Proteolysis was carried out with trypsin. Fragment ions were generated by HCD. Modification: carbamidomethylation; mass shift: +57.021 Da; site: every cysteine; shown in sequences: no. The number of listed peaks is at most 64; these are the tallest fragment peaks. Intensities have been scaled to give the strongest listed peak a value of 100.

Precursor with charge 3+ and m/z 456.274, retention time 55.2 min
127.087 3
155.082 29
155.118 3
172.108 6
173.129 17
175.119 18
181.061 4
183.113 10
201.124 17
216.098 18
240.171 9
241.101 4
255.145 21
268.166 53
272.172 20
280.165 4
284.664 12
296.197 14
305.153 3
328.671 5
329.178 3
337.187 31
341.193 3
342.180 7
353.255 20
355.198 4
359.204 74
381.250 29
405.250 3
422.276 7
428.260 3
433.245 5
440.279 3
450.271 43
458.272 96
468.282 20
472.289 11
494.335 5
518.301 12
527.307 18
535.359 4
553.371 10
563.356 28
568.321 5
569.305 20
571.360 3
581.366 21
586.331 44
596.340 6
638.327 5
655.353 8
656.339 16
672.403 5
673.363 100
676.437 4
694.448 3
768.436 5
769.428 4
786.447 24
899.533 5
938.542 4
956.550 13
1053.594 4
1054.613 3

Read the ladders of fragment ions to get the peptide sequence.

Precursor (3+) at m/z 456.274: neutral mass 1365.800 Da.

The y ladder begins at 19.018 (water plus a proton) and is read from the C-terminus:
y1 175.119: +156.101 = R
y2 272.172: +97.053 = P
y3 359.204: +87.032 = S
y4 458.272: +99.068 = V
y5 586.331: +128.059 = Q
y6 673.363: +87.032 = S
y7 786.447: +113.084 = L/I
y8 899.533: +113.086 = L/I
y9 956.550: +57.017 = G
Between the last y ion and the whole peptide (MH+): 410.26 = a gap, not read here

b series | from N-terminus | start H+ (1.007):
b2 201.124: +200.117 = a gap that fits L/I + S, or T + V (order open)
b(n) 468.282: +267.158 = a gap, not read here
b(n) 581.366: +113.084 = L/I
b(n) 694.448: +113.082 = L/I

Between the cleavages of b 201.124 and y 956.550, by the precursor mass: 210.14 = a gap that fits L/I + P (order open)

These steps get as far as <gap 200.117><gap 210.14>GLLSQVSPR, leaving the gaps open. L = Leu or Ile.

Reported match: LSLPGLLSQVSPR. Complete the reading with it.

200.117 Da is LS, whose residues add up to 200.116.
210.14 Da is LP, whose residues add up to 210.137.
The peptide's calculated mass is 1365.798 Da.

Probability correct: 0.99
What each peak is:
y6: 673.363
y4: 458.272
y3: 359.204
internal LPG: 268.166
y5: 586.331
y8++: 450.271
y6++: 337.187
internal PG: 155.082
internal LPGL: 381.250
b6-H2O: 563.356
y7: 786.447
b6: 581.366
y2-NH3: 255.145
y5-NH3: 569.305
b5: 468.282
y2: 272.172
internal SQ: 216.098
y10++: 527.307
y1: 175.119
b2: 201.124
a2: 173.129
y6-NH3: 656.339
b3-H2O: 296.197
y9: 956.550
y5-H2O++: 284.664
y10-H2O++: 518.301
b2-H2O: 183.113
a6: 553.371
y6-H2O: 655.353
y3-NH3: 342.180
internal PGLLSQ: 596.340
y7-H2O: 768.436
y8: 899.533
y6-NH3++: 328.671
y5-H2O: 568.321
y9-H2O: 938.542
y7-NH3: 769.428
b7-H2O: 676.437
internal SLPG: 355.198
internal PG-CO: 127.087
b7: 694.448
y3-H2O: 341.193